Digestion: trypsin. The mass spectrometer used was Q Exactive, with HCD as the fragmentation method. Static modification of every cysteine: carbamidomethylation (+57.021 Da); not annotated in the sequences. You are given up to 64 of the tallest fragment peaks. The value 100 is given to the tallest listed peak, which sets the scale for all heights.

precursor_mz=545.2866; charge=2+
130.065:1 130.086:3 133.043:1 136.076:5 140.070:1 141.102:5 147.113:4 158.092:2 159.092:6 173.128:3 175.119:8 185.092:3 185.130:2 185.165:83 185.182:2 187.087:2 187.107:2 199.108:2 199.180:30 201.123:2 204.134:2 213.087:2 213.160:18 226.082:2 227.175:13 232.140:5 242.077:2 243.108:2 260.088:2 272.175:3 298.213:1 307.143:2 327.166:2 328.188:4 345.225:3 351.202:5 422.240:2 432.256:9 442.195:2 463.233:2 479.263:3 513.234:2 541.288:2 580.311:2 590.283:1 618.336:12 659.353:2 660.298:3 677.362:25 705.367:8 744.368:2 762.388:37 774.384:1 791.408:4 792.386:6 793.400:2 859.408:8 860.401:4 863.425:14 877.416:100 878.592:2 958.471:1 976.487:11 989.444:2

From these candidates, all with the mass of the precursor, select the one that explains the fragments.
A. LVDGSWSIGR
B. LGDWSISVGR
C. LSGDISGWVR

LVDGSWSIGR (A).

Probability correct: 0.99
Labelled peaks: 877.42 [y8], 185.17 [a2], 762.39 [y7], 213.16 [b2], 618.34 [y5], 976.49 [y9], 432.26 [y4], 175.12 [y1], 859.41 [y8-H2O], 705.37 [y6], 159.09 [W immonium], 232.14 [y2], 328.19 [b3], 173.13 [internal SI-CO], 345.23 [y3], 260.09 [internal DGS], 201.12 [internal SI], 158.09 [y1-NH3], 242.08 [internal DGS-H2O], 958.47 [y9-H2O]